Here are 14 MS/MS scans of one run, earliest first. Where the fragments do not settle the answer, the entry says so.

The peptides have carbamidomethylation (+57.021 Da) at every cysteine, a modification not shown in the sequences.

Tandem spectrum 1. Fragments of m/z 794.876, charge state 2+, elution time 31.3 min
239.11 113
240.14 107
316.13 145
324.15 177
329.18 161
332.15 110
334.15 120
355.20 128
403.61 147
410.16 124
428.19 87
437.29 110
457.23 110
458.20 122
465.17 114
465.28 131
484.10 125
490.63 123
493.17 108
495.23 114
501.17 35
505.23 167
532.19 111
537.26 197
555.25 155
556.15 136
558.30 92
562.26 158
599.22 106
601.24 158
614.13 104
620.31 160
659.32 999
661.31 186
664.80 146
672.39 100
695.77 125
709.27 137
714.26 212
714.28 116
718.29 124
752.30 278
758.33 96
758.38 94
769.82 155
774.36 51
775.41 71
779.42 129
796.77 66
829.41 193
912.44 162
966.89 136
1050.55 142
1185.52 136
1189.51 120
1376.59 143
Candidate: VLSTDEDAVPNSADR
Reliability: 0.90
Close rivals: none in contention
Theoretical neutral mass: 1587.7376 Da | Backbone bonds with an ion: 5 of 14 | Order taken from the database: V1-L2, S3-D7, N11-R15
Fragment matches: y5+ 562.26 | y6+ 659.32 | y7+ 758.38 | y8+ 829.41 | y13+ 1376.59

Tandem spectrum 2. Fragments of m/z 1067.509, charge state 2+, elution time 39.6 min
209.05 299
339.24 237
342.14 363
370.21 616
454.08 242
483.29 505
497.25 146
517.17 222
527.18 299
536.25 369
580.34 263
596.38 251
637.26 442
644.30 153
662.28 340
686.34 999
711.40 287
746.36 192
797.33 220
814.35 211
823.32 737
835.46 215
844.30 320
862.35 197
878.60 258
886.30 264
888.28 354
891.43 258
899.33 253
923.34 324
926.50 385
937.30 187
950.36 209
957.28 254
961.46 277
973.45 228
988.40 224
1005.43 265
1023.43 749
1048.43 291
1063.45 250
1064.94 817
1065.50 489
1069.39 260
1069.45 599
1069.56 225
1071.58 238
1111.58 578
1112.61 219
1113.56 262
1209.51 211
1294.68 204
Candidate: IQQILDSQNASIDADM[Oxidation]NNK
Reliability: 0.90
Close rivals: none in contention
Theoretical neutral mass: 2133.0008 Da | Backbone bonds with an ion: 8 of 18 | Order taken from the database: I1-Q3, S7-Q8, N9-A10, S11-I12, D13-A14, D15-K19
Fragment matches: b3+ 370.21 | b4+ 483.29 | b5+ 596.38 | y5+ 637.26 | y6-CH4SO+ 644.30 | b6+ 711.40 | y7+ 823.32 | b8+ 926.50 | y9-H2O+ 1005.43 | y9+ 1023.43 | b10+ 1111.58 | b12-NH3+ 1294.68

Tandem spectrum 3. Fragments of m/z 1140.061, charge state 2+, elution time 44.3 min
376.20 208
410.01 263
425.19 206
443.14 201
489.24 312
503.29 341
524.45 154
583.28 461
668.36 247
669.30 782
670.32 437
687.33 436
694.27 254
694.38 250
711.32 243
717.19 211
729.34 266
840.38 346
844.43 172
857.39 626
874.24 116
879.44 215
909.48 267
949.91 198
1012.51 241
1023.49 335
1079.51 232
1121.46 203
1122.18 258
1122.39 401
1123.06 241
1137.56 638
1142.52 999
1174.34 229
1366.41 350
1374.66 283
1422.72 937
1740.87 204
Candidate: EETLQQQPLTSDYGSVQTVR
Reliability: 0.60
Close rivals: none of these (0.40)
Fragment matches: y4+ 503.29 | b5-H2O+ 583.28 | b6+ 729.34 | b7-NH3+ 840.38 | b7+ 857.39 | y8+ 909.48 | y13+ 1422.72

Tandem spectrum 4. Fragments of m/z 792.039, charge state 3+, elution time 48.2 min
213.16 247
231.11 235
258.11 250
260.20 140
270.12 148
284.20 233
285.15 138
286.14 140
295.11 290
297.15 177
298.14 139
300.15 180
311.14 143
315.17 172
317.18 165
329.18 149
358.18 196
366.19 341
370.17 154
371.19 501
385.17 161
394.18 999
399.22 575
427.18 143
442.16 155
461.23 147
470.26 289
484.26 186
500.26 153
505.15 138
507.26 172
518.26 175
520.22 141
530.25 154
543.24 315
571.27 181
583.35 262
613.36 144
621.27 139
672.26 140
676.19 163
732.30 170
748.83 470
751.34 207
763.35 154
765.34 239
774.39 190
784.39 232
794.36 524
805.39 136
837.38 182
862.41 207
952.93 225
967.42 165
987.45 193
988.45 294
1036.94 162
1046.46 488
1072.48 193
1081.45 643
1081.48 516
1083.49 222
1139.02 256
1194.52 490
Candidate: VLADAIFDSHEDQAIQESEEK
Reliability: 0.90
Close rivals: none in contention
Theoretical neutral mass: 2373.0972 Da | Backbone bonds with an ion: 8 of 20 | Order taken from the database: V1-L2, F7-D8, S9-A14, I15-Q16, E17-K21
Fragment matches: b2+ 213.16 | b3+ 284.20 | internal LAD 300.15 | y5++ 311.14 | internal IQE 371.19 | b4+ 399.22 | b5+ 470.26 | b6+ 583.35 | y5+ 621.27 | y6-NH3+ 732.30 | y13++ 765.34 | y7+ 862.41 | y16++ 952.93 | y17++ 988.45 | y18-H2O++ 1036.94 | y19-H2O++ 1072.48 | y19++ 1081.48

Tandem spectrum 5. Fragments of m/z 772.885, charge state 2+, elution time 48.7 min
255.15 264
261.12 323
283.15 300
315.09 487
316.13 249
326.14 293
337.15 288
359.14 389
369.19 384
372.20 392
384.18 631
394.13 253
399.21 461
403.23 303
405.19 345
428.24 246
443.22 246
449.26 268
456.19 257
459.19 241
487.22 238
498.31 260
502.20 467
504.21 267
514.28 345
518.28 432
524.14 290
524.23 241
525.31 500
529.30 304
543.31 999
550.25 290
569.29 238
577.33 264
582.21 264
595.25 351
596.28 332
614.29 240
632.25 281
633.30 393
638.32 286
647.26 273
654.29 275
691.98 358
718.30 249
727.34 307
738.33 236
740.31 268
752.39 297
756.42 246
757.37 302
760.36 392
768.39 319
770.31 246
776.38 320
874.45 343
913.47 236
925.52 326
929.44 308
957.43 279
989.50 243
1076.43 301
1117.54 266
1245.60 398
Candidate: WLEQNLQDIEEK
Reliability: 0.90
Close rivals: none in contention
Theoretical neutral mass: 1543.7518 Da | Backbone bonds with an ion: 4 of 11 | Order taken from the database: W1-L2, E3-N5, L6-D8, E10-K12
Fragment matches: y3+ 405.19 | y4+ 518.28 | y10-H2O++ 614.29 | b5-NH3+ 654.29 | y7+ 874.45 | y10+ 1245.60

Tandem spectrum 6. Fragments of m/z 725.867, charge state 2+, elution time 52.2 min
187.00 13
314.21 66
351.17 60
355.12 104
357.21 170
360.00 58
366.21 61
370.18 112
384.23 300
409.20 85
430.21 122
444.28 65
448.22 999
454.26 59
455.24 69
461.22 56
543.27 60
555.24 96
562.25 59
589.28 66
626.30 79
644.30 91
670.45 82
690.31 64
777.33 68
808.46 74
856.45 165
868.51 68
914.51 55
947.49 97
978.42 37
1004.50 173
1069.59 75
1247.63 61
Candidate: FGLEGGESLIPGM[Oxidation]K
Reliability: 0.90
Close rivals: none in contention
Theoretical neutral mass: 1449.7174 Da | Backbone bonds with an ion: 6 of 13 | Order taken from the database: F1-E4, G6-E7, G12-K14
Fragment matches: y3+ 351.17 | y4-CH4SO+ 384.23 | y4-H2O+ 430.21 | y4+ 448.22 | b6-H2O+ 543.27 | b7+ 690.31 | b8+ 777.33 | y9+ 947.49 | y10+ 1004.50

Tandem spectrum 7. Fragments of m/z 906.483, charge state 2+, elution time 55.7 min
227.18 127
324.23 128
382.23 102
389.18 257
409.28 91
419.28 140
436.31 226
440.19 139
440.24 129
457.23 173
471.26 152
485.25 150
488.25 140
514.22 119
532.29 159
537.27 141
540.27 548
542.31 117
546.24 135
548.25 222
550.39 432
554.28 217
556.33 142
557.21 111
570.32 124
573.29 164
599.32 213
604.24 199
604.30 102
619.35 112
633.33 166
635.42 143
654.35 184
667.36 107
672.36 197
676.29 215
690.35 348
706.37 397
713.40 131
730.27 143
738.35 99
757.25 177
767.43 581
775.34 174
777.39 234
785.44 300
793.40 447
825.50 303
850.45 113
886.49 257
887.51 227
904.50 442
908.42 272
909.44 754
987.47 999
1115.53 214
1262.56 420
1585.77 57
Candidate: ILPLLM[Oxidation]QPTLEDQER
Reliability: 0.90
Close rivals: none in contention
Theoretical neutral mass: 1810.9499 Da | Backbone bonds with an ion: 6 of 14 | Order taken from the database: P8-L10, E11-R15
Fragment matches: b2+ 227.18 | b3+ 324.23 | internal LM[Oxidation]Q 389.18 | b5+ 550.39 | y5+ 676.29 | y13++ 793.40 | b7+ 825.50 | y8+ 987.47 | y9+ 1115.53 | y10+ 1262.56 | y13+ 1585.77

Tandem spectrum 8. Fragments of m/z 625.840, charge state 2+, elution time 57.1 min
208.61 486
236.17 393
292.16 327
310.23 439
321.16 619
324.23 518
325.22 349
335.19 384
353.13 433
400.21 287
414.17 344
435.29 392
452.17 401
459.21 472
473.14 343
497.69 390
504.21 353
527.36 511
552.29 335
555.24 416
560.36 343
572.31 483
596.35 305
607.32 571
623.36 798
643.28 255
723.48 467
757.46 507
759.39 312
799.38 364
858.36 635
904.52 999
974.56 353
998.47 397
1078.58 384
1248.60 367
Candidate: TASSFVQELLR
Reliability: 0.90
Close rivals: none in contention
Theoretical neutral mass: 1249.6667 Da | Backbone bonds with an ion: 3 of 10 | Order taken from the database: T1-A2, V6-R11
Fragment matches: y6+ 757.46 | y7+ 904.52 | y9+ 1078.58

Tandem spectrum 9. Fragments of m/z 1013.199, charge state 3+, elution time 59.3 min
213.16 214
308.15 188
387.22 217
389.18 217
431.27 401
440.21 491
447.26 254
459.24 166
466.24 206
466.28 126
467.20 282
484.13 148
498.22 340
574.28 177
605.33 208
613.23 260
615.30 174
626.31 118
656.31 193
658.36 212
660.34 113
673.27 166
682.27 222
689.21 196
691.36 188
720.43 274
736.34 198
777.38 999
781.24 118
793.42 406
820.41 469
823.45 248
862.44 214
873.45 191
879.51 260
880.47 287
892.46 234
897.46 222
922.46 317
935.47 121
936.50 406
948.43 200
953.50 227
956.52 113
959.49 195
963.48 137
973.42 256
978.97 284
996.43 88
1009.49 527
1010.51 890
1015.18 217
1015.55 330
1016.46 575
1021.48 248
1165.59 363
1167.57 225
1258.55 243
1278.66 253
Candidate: IVDDPDLGKPPQTGVLNLGVSENTFNIGK
Reliability: 0.90
Close rivals: none in contention
Theoretical neutral mass: 3036.5768 Da | Backbone bonds with an ion: 9 of 28 | Order taken from the database: I1-V2, D3-K9, P10-L16, G19-V20, N23-F25, N26-K29
Fragment matches: b2+ 213.16 | y4+ 431.27 | y7+ 793.42 | b16++ 823.45 | y17-NH3++ 873.45 | b17++ 880.47 | y8+ 922.46 | b9-H2O+ 935.47 | b9+ 953.50 | b19-H2O++ 956.52 | y9+ 1009.49 | y11+ 1165.59 | y12+ 1278.66

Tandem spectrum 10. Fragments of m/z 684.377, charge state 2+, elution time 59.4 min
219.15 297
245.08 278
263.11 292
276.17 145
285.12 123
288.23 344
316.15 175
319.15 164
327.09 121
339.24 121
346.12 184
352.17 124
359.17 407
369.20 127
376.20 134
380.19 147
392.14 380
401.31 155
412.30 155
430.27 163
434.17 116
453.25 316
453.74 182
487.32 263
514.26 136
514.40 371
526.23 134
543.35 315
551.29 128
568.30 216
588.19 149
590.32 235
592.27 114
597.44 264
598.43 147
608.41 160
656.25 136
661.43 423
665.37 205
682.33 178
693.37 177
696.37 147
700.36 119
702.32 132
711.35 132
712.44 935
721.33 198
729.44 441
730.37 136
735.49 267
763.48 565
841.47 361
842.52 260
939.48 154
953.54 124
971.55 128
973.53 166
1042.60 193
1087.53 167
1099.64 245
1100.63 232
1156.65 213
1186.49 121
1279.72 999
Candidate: NPGGAELWLAAIR
Reliability: 0.90
Close rivals: none in contention
Theoretical neutral mass: 1366.7357 Da | Backbone bonds with an ion: 8 of 12 | Order taken from the database: N1-P2, A10-R13
Fragment matches: y4+ 430.27 | b6+ 526.23 | y5+ 543.35 | y6+ 729.44 | y7+ 842.52 | y8-H2O+ 953.54 | y8+ 971.55 | y9+ 1042.60 | y10+ 1099.64 | y11+ 1156.65

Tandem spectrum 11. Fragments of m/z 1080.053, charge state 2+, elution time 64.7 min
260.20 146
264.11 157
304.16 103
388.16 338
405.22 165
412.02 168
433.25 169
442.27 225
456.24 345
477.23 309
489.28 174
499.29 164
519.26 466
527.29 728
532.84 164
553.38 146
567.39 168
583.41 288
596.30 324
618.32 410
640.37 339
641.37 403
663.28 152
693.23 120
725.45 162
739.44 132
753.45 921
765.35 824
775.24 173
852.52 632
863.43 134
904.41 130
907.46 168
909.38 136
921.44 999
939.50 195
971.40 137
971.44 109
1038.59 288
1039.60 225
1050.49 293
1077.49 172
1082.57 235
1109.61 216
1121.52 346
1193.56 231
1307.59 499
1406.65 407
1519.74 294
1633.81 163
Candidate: LADGAVLIVDAAEGVM[Oxidation]VNTER
Reliability: 0.98
Close rivals: none in contention
Theoretical neutral mass: 2158.0940 Da | Backbone bonds with an ion: 12 of 20 | Order taken from the database: L1-V6, D10-A11, G14-V15, E20-R21
Fragment matches: y2+ 304.16 | y3+ 405.22 | a6+ 499.29 | y4+ 519.26 | b6+ 527.29 | y5+ 618.32 | b7+ 640.37 | a8+ 725.45 | b8+ 753.45 | y6+ 765.35 | b9+ 852.52 | y8-NH3+ 904.41 | y8+ 921.44 | b11+ 1038.59 | y9+ 1050.49 | b12+ 1109.61 | y10+ 1121.52 | y12+ 1307.59 | y13+ 1406.65 | y14+ 1519.74

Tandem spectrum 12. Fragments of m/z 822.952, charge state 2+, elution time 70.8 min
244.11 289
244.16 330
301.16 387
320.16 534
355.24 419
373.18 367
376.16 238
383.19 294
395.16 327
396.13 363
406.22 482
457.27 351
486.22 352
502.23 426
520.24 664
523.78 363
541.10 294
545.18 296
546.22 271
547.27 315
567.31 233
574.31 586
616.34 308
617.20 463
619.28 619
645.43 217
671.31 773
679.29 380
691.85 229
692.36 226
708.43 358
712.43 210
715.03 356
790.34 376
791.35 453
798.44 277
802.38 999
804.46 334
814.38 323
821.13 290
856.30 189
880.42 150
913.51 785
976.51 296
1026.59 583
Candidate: GYVEAVLNSLAANVPK
Reliability: 0.90
Close rivals: none in contention
Theoretical neutral mass: 1643.8883 Da | Backbone bonds with an ion: 7 of 15 | Order taken from the database: G1-V3, E4-A5, N8-S9, L10-A12, N13-V14, P15-K16
Fragment matches: y2+ 244.16 | b3+ 320.16 | y4+ 457.27 | b5-H2O+ 502.23 | b5+ 520.24 | y7+ 712.43 | y9+ 913.51 | y10+ 1026.59

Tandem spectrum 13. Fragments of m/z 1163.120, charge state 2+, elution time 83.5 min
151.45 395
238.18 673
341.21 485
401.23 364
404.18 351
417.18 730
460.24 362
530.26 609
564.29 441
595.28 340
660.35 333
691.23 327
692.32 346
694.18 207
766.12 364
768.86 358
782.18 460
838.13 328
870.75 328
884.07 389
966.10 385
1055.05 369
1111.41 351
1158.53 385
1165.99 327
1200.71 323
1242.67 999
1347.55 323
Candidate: TEWLPTEIIPIINIPEFGDK
Reliability: 0.90
Close rivals: none in contention
Theoretical neutral mass: 2324.2304 Da | Backbone bonds with an ion: 5 of 19 | Order taken from the database: T1-W3, P5-I9, P10-I14, E16-K20
Fragment matches: b3+ 417.18 | b4+ 530.26 | y5+ 595.28 | y6+ 692.32 | y11+ 1242.67

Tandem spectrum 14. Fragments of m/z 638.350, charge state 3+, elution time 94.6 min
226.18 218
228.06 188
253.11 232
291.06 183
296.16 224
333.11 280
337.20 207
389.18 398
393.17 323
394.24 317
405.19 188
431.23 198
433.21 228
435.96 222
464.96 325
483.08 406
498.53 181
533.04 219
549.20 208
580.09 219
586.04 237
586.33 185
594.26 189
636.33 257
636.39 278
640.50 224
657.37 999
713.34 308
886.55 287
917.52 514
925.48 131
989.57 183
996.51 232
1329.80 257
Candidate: SPNPVM[Oxidation]ALVAFLASAVGPR
Reliability: 0.90
Close rivals: none in contention
Theoretical neutral mass: 1912.0241 Da | Backbone bonds with an ion: 5 of 18 | Order taken from the database: S1-A7, L8-V9, F11-L12, S14-R19
Fragment matches: internal VM[Oxidation]AL 431.23 | y6+ 586.33 | y7+ 657.37 | b7+ 713.34 | y9+ 917.52 | b9+ 925.48 | b10+ 996.51

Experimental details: The sample was taken from Arabidopsis thaliana. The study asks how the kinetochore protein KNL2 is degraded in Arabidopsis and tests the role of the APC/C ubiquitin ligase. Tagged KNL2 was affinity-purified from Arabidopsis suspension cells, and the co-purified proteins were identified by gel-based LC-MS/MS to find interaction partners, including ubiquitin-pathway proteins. Sample conditions: extract: IgG bead affinity purification, in-gel tryptic digest. Digested with trypsin. The experiment used maXis as its mass spectrometer.